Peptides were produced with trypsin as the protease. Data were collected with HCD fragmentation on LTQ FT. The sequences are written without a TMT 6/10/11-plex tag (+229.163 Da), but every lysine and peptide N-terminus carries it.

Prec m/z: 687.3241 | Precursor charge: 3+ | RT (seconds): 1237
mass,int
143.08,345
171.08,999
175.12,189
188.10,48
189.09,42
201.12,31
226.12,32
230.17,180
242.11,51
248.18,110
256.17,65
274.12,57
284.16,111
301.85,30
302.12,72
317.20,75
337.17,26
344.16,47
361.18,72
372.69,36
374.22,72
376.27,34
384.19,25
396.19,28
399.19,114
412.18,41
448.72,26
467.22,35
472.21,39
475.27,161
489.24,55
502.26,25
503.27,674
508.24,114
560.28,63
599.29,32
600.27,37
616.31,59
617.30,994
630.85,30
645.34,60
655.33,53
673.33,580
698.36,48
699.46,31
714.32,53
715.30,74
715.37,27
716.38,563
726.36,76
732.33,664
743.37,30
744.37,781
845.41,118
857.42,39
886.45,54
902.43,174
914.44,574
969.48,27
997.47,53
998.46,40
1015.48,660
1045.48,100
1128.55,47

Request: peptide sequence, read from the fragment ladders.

The precursor m/z of 687.3241 at charge 3+ translates to a neutral mass of 2058.950 Da.

y series, reading in from the C-terminus, initial value water plus a proton (19.018):
y1 175.12: +156.10 = R
y 361.18: +186.06 = a gap consistent with W, or A + D, or E + G
y 489.24: +128.06 = Q
y 560.28: +71.04 = A
y 617.30: +57.02 = G
y 732.33: +115.03 = D
y 845.41: +113.08 = L/I
y 902.43: +57.02 = G
y 1015.48: +113.05 = P(+15.99)
End of the y ladder to MH+: 1044.48 = an unassigned stretch

With a proton (1.007) as the starting point, the b ladder from the N-terminus reads:
b1 317.20: +316.19 = S with the terminal +229.16
b2 374.22: +57.02 = G
b3 503.27: +129.05 = E
b4 616.31: +113.04 = P(+15.99)
b5 673.33: +57.02 = G
b6 744.37: +71.04 = A
b7 857.42: +113.05 = P(+15.99)
b8 914.44: +57.02 = G
b9 1045.48: +131.04 = M

That gives SGEP(ox)GAP(ox)GMP(ox)GLDGAQ[gap 186.06]R; these steps do not settle the rest. Any L could be I.

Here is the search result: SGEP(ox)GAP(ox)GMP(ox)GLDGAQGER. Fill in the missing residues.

GE weighs 186.064, for the gap of 186.06.
Total: 2058.948 Da calculated, 2058.950 Da from the precursor.

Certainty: good
Fragment ions: int P(ox)G at 171.08, y6 at 617.30, b6 at 744.37, b3 at 503.27, y7 at 732.33, y10 at 1015.48, b5 at 673.33, b8 at 914.44, a6 at 716.38, int P(ox)G-CO at 143.08, y1 at 175.12, intact tag at 230.17, y9 at 902.43, a3 at 475.27, y8 at 845.41, int P(ox)GLD at 399.19, y10²⁺ at 508.24, int P(ox)GL at 284.16, b9 at 1045.48, b6-H2O at 726.36, b1 at 317.20, y7-NH3 at 715.30, y3 at 361.18, b2 at 374.22, int P(ox)GM at 302.12, y5 at 560.28, a5 at 645.34, b4 at 616.31, y4 at 489.24, a8 at 886.45, y7-H2O at 714.32, b5-H2O at 655.33, y10-H2O at 997.47, int P(ox)GA at 242.11, y3-NH3 at 344.16, int P(ox)GAP(ox)G at 412.18, y10-NH3 at 998.46, b7 at 857.42, y4-NH3 at 472.21, y6-NH3 at 600.27, y6-H2O at 599.29